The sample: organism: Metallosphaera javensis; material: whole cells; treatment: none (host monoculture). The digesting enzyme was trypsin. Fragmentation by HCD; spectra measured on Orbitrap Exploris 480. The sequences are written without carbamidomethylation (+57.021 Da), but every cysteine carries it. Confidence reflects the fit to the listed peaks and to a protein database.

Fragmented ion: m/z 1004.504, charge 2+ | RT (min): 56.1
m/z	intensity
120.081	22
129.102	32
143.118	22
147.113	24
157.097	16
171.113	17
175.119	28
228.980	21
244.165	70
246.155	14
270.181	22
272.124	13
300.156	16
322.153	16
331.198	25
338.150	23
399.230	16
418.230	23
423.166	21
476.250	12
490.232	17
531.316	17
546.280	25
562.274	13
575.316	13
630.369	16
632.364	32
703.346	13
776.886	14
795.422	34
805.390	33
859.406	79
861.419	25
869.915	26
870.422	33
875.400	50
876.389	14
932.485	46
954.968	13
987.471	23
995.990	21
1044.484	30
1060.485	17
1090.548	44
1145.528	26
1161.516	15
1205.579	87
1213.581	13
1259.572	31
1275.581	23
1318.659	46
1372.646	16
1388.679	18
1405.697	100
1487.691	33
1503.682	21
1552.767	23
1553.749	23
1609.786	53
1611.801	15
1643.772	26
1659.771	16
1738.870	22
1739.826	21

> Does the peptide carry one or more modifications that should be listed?
None to report.

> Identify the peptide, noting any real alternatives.
- VGIEGFSIDSAHYTLSSPK 0.99

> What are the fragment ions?
147.113 y_1
244.165 y_2
331.198 y_3
418.230 y_4
531.316 y_5
632.364 y_6
795.422 y_7
932.485 y_8
1090.548 y_10
1205.579 y_11
1318.659 y_12
1405.697 y_13
703.346 y_13^2
1552.767 y_14
776.886 y_14^2
1609.786 y_15
805.390 y_15^2
869.915 y_16^2
954.968 y_18^2
157.097 b_2
270.181 b_3
399.230 b_4
1213.581 b_12
1388.679 y_13-NH3
987.471 b_10-H2O
129.102 a_2
995.990 precursor-NH3^2
143.118 internal-GI-CO
171.113 internal-GI
272.124 internal-SSP
300.156 internal-GIE
120.081 imm(F)
870.422 y_16^2 iso1